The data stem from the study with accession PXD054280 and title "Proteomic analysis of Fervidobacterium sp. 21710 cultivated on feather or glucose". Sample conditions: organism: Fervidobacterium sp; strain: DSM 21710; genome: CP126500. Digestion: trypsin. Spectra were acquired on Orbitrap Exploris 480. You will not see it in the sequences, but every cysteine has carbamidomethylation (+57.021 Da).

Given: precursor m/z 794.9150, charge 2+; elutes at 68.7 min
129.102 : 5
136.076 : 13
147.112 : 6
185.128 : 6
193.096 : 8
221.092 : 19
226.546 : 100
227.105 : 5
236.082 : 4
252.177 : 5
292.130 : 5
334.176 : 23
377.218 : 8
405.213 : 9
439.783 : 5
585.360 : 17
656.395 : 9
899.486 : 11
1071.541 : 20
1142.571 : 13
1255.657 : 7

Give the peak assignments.
147.112 is y1 +K; 585.360 is y5; 656.395 is y6 +A; 899.486 is y9 +GAD; 1071.541 is y11 +GD; 1142.571 is y12 +A; 1255.657 is y13 +L; 221.092 is b2 +GY; 334.176 is b3 +I; 129.102 is y1-H2O; 193.096 is a2; 185.128 is int LA; 227.105 is int PE; 136.076 is imm Y

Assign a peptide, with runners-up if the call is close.
GYILAGDGADAPELVK
How sure: near certain

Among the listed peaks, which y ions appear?
y1, y5, y6, y9, y11, y12 and y13.

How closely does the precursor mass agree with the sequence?
The error is +0.6 ppm, given a calculated m/z of 794.9145.

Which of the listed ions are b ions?
b2 and b3.

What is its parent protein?
Branched-chain amino acid ABC transporter substrate-binding protein (JM64_00595, A0A172T112, Fervidobacterium pennivorans), residues 235 to 250; number of other genes with the same peptide: 3.